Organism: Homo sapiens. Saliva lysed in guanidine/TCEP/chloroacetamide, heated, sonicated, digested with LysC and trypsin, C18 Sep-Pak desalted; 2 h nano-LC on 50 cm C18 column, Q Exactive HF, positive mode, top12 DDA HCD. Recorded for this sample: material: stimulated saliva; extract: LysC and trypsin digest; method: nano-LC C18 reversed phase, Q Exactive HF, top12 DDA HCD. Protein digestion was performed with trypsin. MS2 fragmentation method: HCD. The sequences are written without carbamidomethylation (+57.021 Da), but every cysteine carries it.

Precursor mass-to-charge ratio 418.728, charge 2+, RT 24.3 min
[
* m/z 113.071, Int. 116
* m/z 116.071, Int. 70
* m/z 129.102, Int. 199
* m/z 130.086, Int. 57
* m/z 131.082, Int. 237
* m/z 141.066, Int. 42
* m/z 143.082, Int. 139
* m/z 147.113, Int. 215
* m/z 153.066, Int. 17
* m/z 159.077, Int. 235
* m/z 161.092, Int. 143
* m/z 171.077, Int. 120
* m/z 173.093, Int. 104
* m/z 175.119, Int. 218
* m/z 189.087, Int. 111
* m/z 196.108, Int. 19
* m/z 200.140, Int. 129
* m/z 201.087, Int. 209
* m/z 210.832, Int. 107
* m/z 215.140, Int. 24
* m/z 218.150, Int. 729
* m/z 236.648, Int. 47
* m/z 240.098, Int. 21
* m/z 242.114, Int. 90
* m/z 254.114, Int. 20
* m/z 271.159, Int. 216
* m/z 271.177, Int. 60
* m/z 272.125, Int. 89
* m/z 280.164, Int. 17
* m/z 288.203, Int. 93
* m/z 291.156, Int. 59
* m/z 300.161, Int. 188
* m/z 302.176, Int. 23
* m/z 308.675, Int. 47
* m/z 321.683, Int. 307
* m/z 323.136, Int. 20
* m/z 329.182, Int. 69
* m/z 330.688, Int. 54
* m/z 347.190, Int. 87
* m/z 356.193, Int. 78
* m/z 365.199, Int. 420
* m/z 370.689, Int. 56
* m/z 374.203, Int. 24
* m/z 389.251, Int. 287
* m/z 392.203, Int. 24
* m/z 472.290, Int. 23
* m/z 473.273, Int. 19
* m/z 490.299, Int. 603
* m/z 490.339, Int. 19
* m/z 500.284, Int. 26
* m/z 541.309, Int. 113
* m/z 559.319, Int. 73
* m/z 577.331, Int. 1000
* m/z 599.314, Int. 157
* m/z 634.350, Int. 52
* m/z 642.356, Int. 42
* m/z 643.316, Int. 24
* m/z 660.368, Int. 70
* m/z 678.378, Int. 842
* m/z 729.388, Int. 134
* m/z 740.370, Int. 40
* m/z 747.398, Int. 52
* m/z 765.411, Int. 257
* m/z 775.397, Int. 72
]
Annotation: 175.119 y1 +R | 288.203 y2 +I | 389.251 y3 +T | 490.299 y4 +T | 577.331 y5 +S | 678.378 y6 +T | 765.411 y7 +S | 159.077 b2 +AS | 271.177 y2-NH3 | 472.290 y4-H2O | 473.273 y4-NH3 | 236.648 y4-H2O²⁺ | 559.319 y5-H2O | 280.164 y5-H2O²⁺ | 660.368 y6-H2O | 330.688 y6-H2O²⁺ | 747.398 y7-H2O | 374.203 y7-H2O²⁺ | 141.066 b2-H2O | 242.114 b3-H2O | 131.082 a2 | 161.092 int ST-CO | 171.077 int ST-H2O | 189.087 int ST | 215.140 int TI
Possible identities:
* ASTSTTIR (confidence 0.99)
Modified residues: none
Elemental formula: C33H61N11O14
Calculated mass: 835.4399 Da
Cleavages seen: 7 of 7
Neutral mass: 835.441 Da